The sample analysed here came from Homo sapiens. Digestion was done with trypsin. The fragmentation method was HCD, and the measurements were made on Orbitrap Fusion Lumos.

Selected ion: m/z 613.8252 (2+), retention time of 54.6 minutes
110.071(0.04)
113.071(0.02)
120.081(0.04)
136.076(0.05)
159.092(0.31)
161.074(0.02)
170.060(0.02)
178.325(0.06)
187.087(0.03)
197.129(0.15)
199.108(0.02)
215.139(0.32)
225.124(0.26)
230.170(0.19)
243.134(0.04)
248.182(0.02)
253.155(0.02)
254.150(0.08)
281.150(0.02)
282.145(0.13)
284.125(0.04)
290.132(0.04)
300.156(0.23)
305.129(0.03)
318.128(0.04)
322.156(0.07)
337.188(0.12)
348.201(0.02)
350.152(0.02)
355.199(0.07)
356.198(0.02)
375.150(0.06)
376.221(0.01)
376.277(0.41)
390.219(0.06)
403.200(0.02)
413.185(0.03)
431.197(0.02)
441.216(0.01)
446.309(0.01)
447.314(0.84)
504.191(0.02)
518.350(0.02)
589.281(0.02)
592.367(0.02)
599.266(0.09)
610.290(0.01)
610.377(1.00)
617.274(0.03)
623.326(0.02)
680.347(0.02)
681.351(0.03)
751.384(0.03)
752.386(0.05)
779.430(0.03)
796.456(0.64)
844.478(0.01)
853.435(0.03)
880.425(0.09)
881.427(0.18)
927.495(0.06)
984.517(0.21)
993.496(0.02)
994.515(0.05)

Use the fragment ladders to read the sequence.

The precursor ion (m/z 613.8252, charge 2+) has a neutral mass of 1225.636 Da.

The y ladder begins at 19.018 (water plus a proton) and is read from the C-terminus:
y1 376.277: +357.259 = K(+229.16)
y2 447.314: +71.037 = A
y3 610.377: +163.063 = Y
y4 796.456: +186.079 = W
y5 927.495: +131.039 = M
y6 984.517: +57.022 = G
From: last y ion; to: whole peptide (MH+); difference: 242.13 = a gap, perhaps E + L/I

b series, N-terminal end first, starting from the mass of a proton (1.007):
b2 243.134: +242.127 = a gap, perhaps E + L/I
b3 300.156: +57.022 = G
b4 431.197: +131.041 = M
b5 617.274: +186.077 = W
MH+ - H2O - last b ion: 591.36 = a gap (residues unknown)

Reading, N- to C-terminus: <242.127>GMWYAK(+229.16) (unresolved stretches are given as masses).

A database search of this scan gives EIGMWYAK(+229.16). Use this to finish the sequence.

The gap of 242.127 is EI, calculated 242.127.
Its calculated mass is 1225.637 Da, and the precursor gives 1225.636.

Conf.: near certain
Peak annotations: 136.076 imm Y, 159.092 imm W, 215.139 a2, 225.124 b2-H2O, 230.170 tag ion, 243.134 b2, 282.145 b3-H2O, 290.132 internal-MW-CO, 300.156 b3, 318.128 internal-MW, 322.156 internal-WY-CO, 350.152 internal-WY, 375.150 internal-GMW, 376.277 y1, 390.219 y4-NH3^2, 403.200 a4, 413.185 b4-H2O, 431.197 b4, 447.314 y2, 589.281 a5, 592.367 y3-H2O, 599.266 b5-H2O, 610.377 y3, 617.274 b5, 779.430 y4-NH3, 796.456 y4, 927.495 y5, 984.517 y6